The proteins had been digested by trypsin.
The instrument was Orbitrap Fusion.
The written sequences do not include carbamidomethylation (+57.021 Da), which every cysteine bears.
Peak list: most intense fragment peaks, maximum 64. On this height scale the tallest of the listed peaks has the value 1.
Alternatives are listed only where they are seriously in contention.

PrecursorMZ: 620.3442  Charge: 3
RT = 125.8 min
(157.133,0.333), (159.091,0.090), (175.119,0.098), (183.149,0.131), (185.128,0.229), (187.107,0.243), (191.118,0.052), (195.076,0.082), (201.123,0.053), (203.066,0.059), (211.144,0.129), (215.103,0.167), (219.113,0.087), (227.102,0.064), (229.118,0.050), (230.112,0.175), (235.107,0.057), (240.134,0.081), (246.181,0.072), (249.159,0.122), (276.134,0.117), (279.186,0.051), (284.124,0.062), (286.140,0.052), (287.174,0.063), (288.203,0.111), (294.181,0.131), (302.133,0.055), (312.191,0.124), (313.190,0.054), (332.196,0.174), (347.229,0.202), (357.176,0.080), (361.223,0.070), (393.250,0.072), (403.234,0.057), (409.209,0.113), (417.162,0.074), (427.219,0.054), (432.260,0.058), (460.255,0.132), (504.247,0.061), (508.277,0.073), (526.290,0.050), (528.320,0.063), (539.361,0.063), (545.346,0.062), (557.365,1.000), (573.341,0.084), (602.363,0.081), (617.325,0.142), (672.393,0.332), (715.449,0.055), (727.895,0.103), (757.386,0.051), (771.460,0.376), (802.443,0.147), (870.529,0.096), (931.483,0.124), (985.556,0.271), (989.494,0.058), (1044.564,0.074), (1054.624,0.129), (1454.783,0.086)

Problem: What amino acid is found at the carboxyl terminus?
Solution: Lysine, K.

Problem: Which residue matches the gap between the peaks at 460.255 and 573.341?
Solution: The peaks are 113.086 apart, matching leucine or isoleucine (L/I) with residue mass 113.084.

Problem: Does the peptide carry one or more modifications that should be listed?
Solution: No reportable modification.

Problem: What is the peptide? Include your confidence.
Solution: ALFAGIDSVDVVDPLTVK
Estimated probability: 99%

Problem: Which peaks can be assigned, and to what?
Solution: a2 157.133, internal-PL-CO 183.149, b2 185.128, internal-SV 187.107, internal-FA-CO 191.118, internal-TV 201.123, internal-DS 203.066, internal-PL 211.144, internal-VD 215.103, internal-FA 219.113, internal-ID 229.118, y2 246.181, internal-FAG 276.134, y5++ 279.186, internal-DSV-H2O 284.124, internal-GID 286.140, internal-PLT-H2O 294.181, internal-DSV 302.133, internal-PLT 312.191, b3 332.196, y3 347.229, internal-AGID 357.176, b4 403.234, internal-DSVD 417.162, internal-DPLT 427.219, a5 432.260, b5 460.255, a6 545.346, y5 557.365, b6 573.341, y6 672.393, b8-H2O 757.386, y7 771.460, y8 870.529, y9 985.556, b10 989.494
Probable second peptide in the scan: TQYLDFEKPLAEIEGKAEELR, 4+, precursor 620.57. Ions: y1 175.119, b2 230.112, y2 288.203, y5 617.325, y7 802.443, y8 931.483, y9 1044.564, y13 1454.783